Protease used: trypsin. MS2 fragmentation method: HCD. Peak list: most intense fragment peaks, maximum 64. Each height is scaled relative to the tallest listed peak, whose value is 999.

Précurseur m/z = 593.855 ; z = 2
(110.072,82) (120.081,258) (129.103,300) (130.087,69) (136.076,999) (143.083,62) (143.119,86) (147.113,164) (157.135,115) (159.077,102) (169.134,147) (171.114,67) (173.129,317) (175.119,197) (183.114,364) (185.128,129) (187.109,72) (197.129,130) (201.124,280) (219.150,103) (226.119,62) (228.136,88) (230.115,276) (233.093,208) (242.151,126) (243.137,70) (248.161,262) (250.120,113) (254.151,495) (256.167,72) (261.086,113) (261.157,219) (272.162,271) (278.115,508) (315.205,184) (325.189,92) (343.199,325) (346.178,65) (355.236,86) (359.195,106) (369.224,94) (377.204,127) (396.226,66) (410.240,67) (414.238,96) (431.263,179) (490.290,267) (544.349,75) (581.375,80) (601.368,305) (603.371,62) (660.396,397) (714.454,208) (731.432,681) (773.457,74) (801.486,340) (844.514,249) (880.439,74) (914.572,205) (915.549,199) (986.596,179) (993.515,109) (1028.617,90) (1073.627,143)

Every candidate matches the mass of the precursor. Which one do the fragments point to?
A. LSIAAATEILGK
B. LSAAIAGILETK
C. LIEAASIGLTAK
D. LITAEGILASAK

LSAAIAGILETK (B). Matched b and y ions per candidate: 6 for A, 14 for B, 2 for C and 2 for D.

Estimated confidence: confident
Assigned peaks:
y1 147.113
y2 248.161
y3 377.204
y4 490.290
y5 603.371
y6 660.396
y7 731.432
y8 844.514
y9 915.549
y10 986.596
y11 1073.627
b2 201.124
b3 272.162
b4 343.199
y1-H2O 129.103
y1-NH3 130.087
y3-H2O 359.195
b2-H2O 183.114
b3-H2O 254.151
b4-H2O 325.189
a2 173.129
a4 315.205
int(AA) 143.083
int(GI-CO) 143.119
int(AI-CO) 157.135
int(SA) 159.077
int(GI) 171.114
int(AI) 185.128
int(SAA) 230.115
int(IAG) 242.151
int(LE) 243.137
int(AAI) 256.167
int(IAGI) 355.236